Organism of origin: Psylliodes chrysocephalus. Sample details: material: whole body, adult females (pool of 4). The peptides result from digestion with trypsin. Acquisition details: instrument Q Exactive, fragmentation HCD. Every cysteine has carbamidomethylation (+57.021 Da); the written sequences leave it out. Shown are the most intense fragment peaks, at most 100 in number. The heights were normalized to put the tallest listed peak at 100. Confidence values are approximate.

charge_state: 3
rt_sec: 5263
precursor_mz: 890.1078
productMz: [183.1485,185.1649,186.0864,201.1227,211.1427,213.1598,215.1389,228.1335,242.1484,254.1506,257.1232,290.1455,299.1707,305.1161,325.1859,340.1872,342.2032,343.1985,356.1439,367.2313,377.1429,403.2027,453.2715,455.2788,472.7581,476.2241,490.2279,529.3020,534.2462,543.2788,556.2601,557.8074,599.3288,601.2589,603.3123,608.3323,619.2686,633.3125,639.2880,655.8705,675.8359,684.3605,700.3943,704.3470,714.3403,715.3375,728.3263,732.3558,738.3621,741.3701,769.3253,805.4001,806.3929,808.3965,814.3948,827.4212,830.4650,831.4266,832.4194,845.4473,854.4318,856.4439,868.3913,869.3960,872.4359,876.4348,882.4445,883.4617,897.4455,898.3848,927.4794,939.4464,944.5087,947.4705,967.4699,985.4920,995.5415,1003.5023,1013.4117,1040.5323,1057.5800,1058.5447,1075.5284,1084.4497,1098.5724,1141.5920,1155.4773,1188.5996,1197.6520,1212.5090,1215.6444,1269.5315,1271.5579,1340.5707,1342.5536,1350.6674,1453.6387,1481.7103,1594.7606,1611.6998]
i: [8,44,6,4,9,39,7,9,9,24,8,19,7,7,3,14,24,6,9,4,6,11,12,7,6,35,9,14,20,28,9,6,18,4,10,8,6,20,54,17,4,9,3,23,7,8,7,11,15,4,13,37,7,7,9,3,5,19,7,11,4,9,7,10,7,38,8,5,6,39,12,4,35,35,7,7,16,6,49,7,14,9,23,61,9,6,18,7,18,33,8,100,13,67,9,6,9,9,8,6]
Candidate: IVEINDFLLGTLAGGAADCVYWDR [confident, 99%]
Modifications: only the fixed ones
Theoretical neutral mass: 2667.3003 Da
Bonds covered: 19 of 23
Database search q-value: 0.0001
Interpreted peaks: 1269.5315 y11 | 1340.5707 y12 | 1084.4497 y8 | 639.2880 y4 | 1013.4117 y7 | 185.1649 a2 | 213.1598 b2 | 898.3848 y6 | 476.2241 y3 | 944.5087 b8 | 1212.5090 y10 | 342.2032 b3 | 831.4266 b7 | 290.1455 y2 | 1197.6520 b11-H2O | 1155.4773 y9 | 738.3621 y5 | 1057.5800 b9 | 927.4794 b8-NH3 | 1453.6387 y13 | 242.1484 int(LAG) | 490.2279 int(INDF) | 684.3605 b6 | 228.1335 int(IN) | 814.3948 b7-NH3 | 257.1232 int(AGGA) | 1215.6444 b11 | 215.1389 int(TL) | 455.2788 b4 | 299.1707 int(LAGG) | 186.0864 int(AGG) | 1611.6998 y15 | 377.1429 int(NDF) | 343.1985 int(GTLA)